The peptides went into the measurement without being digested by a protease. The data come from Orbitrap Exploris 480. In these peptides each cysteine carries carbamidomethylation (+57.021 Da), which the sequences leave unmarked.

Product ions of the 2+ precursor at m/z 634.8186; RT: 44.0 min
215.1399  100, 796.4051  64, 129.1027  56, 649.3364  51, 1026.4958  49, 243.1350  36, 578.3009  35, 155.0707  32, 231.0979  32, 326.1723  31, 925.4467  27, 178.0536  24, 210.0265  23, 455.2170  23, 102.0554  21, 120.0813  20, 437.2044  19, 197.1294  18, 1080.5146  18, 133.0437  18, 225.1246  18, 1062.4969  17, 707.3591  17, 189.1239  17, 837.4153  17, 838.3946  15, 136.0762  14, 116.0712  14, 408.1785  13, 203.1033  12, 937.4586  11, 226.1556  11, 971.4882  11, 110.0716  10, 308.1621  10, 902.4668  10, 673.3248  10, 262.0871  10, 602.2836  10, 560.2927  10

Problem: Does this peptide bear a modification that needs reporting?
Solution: No, nothing to report.

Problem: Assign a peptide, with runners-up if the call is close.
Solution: ELTEFAKTCVA
Probability correct: 0.99
Runners-up: nothing close

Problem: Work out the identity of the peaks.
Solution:
m/z 215.1399: a2
m/z 796.4051: y7
m/z 649.3364: y6
m/z 1026.4958: y9
m/z 243.1350: b2
m/z 578.3009: y5
m/z 231.0979: TE internal
m/z 326.1723: b3-H2O
m/z 925.4467: y8
m/z 455.2170: b4-H2O
m/z 102.0554: a1
m/z 120.0813: immonium F
m/z 1080.5146: b9
m/z 133.0437: immonium C(cam)
m/z 225.1246: b2-H2O
m/z 1062.4969: b9-H2O
m/z 189.1239: y2
m/z 203.1033: TE-CO internal
m/z 902.4668: b8-H2O
m/z 673.3248: b6-H2O
m/z 262.0871: TC internal
m/z 602.2836: b5-H2O
m/z 560.2927: y5-H2O

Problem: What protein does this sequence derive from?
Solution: Albumin (ALB, P02769, Bos taurus), residues 69 to 79.

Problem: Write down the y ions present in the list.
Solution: y2, y5, y6, y7, y8 and y9.